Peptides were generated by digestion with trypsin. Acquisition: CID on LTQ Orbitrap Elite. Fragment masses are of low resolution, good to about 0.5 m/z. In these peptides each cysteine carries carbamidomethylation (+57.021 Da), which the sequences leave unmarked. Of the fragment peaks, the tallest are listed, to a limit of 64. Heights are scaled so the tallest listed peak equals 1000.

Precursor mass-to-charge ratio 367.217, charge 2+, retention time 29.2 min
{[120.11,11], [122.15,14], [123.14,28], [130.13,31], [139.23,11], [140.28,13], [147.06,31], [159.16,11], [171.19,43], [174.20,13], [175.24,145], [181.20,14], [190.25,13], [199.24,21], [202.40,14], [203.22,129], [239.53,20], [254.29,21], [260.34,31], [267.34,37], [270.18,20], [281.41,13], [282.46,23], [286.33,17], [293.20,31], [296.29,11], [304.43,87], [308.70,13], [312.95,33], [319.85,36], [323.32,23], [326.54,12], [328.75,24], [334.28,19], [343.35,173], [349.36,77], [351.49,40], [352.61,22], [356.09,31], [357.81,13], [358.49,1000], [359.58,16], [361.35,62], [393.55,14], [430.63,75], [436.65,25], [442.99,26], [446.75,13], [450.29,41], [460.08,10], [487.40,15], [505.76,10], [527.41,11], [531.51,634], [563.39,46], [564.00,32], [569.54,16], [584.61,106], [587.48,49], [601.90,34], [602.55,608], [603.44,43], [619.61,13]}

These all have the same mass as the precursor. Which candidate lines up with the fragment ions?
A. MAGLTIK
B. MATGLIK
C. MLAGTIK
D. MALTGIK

B, namely MATGLIK.

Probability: 0.95
Peak assignments: a2 = 175.24, b2 = 203.22, y2 = 260.34, b3 = 304.43, b4-H2O = 343.35, precursor-H2O(2+) = 358.49, b4 = 361.35, y5 = 531.51, y6-H2O = 584.61, b6 = 587.48, y6 = 602.55, y6 iso1 = 603.44